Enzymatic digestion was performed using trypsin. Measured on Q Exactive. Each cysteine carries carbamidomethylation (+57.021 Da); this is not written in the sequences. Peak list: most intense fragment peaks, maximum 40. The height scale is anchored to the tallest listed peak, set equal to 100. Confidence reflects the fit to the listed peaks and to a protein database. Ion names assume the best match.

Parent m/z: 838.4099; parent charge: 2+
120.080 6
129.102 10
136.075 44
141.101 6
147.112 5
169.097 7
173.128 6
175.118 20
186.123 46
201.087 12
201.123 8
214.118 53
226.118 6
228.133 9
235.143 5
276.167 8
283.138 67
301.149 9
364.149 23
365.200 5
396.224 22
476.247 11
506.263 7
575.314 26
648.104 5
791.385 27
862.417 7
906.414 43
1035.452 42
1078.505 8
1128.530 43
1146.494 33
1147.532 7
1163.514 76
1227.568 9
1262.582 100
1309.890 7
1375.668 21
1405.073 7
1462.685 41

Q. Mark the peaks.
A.
y1	175.118
y4	476.247
y5	575.314
y7	791.385
y8	906.414
y9	1035.452
y10	1163.514
y11	1262.582
y12	1375.668
y13	1462.685
b2	214.118
b3	301.149
y10-NH3	1146.494
b3-H2O	283.138
b4-H2O	396.224
a2	186.123
internal SI-CO	173.128
internal SI	201.123
internal VQ	228.133

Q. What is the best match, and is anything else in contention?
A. NVSIVQEDTDVATER
Confidence in the match: 0.99